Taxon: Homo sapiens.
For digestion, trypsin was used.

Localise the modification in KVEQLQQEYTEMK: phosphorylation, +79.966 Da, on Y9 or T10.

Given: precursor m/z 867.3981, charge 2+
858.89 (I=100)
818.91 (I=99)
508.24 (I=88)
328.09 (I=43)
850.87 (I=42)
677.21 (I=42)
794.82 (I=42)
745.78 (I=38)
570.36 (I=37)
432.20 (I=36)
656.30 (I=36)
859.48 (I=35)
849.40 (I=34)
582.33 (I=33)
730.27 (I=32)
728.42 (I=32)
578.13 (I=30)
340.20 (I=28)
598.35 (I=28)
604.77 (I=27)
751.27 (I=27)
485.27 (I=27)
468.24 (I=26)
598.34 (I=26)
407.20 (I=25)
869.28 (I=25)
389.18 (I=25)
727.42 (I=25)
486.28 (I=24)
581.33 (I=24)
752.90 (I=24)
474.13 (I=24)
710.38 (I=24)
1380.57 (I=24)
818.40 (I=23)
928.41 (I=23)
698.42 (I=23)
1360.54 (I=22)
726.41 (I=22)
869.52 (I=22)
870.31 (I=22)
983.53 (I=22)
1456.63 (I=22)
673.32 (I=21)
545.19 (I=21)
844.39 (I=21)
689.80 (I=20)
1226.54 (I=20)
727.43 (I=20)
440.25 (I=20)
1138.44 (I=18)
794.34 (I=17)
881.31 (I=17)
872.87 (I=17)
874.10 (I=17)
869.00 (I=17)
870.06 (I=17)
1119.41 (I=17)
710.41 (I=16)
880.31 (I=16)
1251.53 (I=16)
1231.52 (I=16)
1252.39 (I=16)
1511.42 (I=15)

Ion evidence (y4 at 508.24 and b9 at 1226.54) fits Y9, not T10. The peptide is KVEQLQQEY(ph)TEMK; the site is Y9.

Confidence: 99%
Fragment assignments: {"508.24": "y4", "751.27": "y5", "880.31": "y6", "485.27": "b4", "598.35": "b5", "726.41": "b6", "1226.54": "b9", "1456.63": "b11", "794.34": "b12^2+", "389.18": "y3-H2O", "1119.41": "y8-NH3", "1360.54": "y10-NH3", "794.82": "y12-NH3^2+", "468.24": "b4-NH3", "581.33": "b5-NH3", "604.77": "b9-H2O^2+", "570.36": "a5", "818.40": "precursor-H3PO4^2+", "474.13": "EY(ph)T internal", "881.31": "y6 isotope"}